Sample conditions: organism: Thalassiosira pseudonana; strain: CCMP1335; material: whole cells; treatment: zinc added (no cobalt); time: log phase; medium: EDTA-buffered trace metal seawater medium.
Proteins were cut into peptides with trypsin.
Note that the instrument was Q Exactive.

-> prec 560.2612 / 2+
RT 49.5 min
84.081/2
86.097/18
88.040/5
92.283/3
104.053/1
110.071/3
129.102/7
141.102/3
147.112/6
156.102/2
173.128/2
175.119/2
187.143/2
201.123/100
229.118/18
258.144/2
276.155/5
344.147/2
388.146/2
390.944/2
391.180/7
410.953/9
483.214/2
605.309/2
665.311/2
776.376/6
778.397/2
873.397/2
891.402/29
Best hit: DIDGNTIDEK (secure)
Modified residues: none | Formula: C45H74N12O21 | Calculated monoisotopic mass: 1118.5091 Da | Explained intensity: 86% | Bonds covered: 6 of 9
Fragment matches: 84.081 [imm(K-NH3)] | 86.097 [imm(L/I)] | 88.040 [a1] | 129.102 [y1-H2O] | 147.112 [y1] | 201.123 [a2] | 229.118 [b2] | 258.144 [y2-H2O] | 276.155 [y2] | 344.147 [b3] | 388.146 [int DGNT] | 391.180 [y3] | 605.309 [y5] | 776.376 [y7] | 873.397 [y8-H2O] | 891.402 [y8]